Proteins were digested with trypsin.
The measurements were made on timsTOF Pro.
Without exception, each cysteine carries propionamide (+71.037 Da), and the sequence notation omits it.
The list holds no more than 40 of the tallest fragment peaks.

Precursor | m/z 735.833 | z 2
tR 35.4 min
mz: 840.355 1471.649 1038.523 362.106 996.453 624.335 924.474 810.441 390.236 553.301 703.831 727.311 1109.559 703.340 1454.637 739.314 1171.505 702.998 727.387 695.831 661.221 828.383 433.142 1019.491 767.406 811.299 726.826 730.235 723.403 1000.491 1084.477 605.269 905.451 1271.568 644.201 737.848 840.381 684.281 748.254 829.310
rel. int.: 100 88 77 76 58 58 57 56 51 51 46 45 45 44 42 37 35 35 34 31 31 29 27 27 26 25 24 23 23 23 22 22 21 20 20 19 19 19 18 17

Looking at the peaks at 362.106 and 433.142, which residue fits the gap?
The peaks are 71.036 apart, matching alanine (A) with residue mass 71.037.

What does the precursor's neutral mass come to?
With 1.00728 as the proton mass, (m/z − 1.00728) × 2 = 1469.651 Da.

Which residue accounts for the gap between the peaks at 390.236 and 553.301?
The gap is 163.065, which matches tyrosine (Y), residue mass 163.063.

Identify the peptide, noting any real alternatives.
[Acetyl]-GDM[Oxidation]ANNSVAYSGVK
Estimated confidence: 0.99

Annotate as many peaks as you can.
362.11 = b3, 390.24 = y4, 433.14 = b4, 553.30 = y5, 624.34 = y6, 644.20 = b6-NH3, 661.22 = b6, 703.83 = prec-CH4SO^2, 723.40 = y7, 726.83 = prec-H2O^2, 727.31 = prec-NH3^2, 730.24 = b7-H2O, 748.25 = b7, 810.44 = y8, 829.31 = b8-H2O, 924.47 = y9, 1038.52 = y10, 1109.56 = y11

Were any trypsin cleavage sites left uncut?
None present.

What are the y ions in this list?
y4, y5, y6, y7, y8, y9, y10 and y11.